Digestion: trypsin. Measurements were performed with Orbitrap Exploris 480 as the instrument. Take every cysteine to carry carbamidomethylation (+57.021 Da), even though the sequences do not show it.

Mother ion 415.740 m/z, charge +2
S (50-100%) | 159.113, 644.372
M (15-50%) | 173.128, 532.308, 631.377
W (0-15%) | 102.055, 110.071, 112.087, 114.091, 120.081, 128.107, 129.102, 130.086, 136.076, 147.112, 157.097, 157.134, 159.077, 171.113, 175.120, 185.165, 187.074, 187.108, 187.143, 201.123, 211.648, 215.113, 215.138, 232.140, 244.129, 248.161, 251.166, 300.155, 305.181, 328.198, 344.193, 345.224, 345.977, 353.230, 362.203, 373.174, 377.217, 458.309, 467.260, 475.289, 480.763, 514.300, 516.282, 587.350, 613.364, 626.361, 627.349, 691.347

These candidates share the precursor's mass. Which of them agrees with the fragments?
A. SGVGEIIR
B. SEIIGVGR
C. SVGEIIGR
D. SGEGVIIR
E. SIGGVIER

The answer is SVGEIIGR, option C. Ion types: b and y; matched: 3 for A, 2 for B, 9 for C, 1 for D and 2 for E.

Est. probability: 0.99
Peaks accounted for:
- imm E, 102.055
- imm R-NH3, 112.087
- VG-CO internal, 129.102
- VG internal, 157.097
- a(2), 159.113
- IG internal, 171.113
- y(1), 175.120
- b(2), 187.108
- y(2)-NH3, 215.113
- y(2), 232.140
- b(3), 244.129
- GEI internal, 300.155
- y(3)-NH3, 328.198
- y(3), 345.224
- b(4), 373.174
- y(4), 458.309
- y(5), 587.350
- y(6)-H2O, 626.361
- y(6)-NH3, 627.349
- y(6), 644.372